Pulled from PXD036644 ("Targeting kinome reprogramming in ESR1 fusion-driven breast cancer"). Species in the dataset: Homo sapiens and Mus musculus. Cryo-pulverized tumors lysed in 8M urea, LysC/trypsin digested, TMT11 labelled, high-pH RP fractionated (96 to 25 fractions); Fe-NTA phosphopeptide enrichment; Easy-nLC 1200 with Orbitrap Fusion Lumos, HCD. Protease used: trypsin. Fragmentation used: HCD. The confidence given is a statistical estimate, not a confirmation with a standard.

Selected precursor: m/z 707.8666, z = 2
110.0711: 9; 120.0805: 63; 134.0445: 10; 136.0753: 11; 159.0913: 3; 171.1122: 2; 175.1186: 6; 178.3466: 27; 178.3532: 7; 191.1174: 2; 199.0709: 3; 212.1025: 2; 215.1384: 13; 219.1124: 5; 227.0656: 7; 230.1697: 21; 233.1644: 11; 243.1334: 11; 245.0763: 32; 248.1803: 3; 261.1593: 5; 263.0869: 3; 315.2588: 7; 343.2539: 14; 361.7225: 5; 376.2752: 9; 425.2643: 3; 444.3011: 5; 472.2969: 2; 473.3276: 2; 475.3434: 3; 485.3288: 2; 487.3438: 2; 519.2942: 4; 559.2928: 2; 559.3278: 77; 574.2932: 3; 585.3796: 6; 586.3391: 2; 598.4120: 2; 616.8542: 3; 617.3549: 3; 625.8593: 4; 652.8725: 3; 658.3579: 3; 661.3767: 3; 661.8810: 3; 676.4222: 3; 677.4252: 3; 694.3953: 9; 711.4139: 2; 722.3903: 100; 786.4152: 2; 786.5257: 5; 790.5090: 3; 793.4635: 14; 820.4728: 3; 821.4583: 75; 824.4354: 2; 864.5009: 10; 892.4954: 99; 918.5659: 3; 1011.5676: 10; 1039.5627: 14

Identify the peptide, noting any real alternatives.
[TMT6plex]-LTDYVAFLEN[Deamidated]
Confidence in the match: 0.99

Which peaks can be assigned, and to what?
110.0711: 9 n/a; 120.0805: 63 F immonium; 134.0445: 10 y1; 136.0753: 11 Y immonium; 159.0913: 3 n/a; 171.1122: 2 VA internal; 175.1186: 6 n/a; 178.3466: 27 n/a; 178.3532: 7 n/a; 191.1174: 2 AF-28 internal; 199.0709: 3 n/a; 212.1025: 2 n/a; 215.1384: 13 LE-28 internal; 219.1124: 5 AF internal; 227.0656: 7 n/a; 230.1697: 21 whole tag; 233.1644: 11 FL-28 internal; 243.1334: 11 LE internal; 245.0763: 32 y2-18; 248.1803: 3 n/a; 261.1593: 5 FL internal; 263.0869: 3 y2; 315.2588: 7 a1; 343.2539: 14 b1; 361.7225: 5 n/a; 376.2752: 9 n/a; 425.2643: 3 n/a; 444.3011: 5 b2; 472.2969: 2 n/a; 473.3276: 2 n/a; 475.3434: 3 n/a; 485.3288: 2 n/a; 487.3438: 2 n/a; 519.2942: 4 n/a; 559.2928: 2 n/a; 559.3278: 77 b3; 574.2932: 3 n/a; 585.3796: 6 n/a; 586.3391: 2 n/a; 598.4120: 2 n/a; 616.8542: 3 n/a; 617.3549: 3 n/a; 625.8593: 4 n/a; 652.8725: 3 n/a; 658.3579: 3 n/a; 661.3767: 3 n/a; 661.8810: 3 n/a; 676.4222: 3 n/a; 677.4252: 3 n/a; 694.3953: 9 a4; 711.4139: 2 n/a; 722.3903: 100 b4; 786.4152: 2 n/a; 786.5257: 5 n/a; 790.5090: 3 n/a; 793.4635: 14 a5; 820.4728: 3 n/a; 821.4583: 75 b5; 824.4354: 2 n/a; 864.5009: 10 a6; 892.4954: 99 b6; 918.5659: 3 n/a; 1011.5676: 10 a7; 1039.5627: 14 b7

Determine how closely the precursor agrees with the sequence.
Since the calculated m/z is 707.8688, the error works out to -3.1 ppm.

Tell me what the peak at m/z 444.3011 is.
The ion at m/z 444.3011 is b2, corresponding to the first 2 residues (LT), charge 1+.

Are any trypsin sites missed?
The peptide contains none.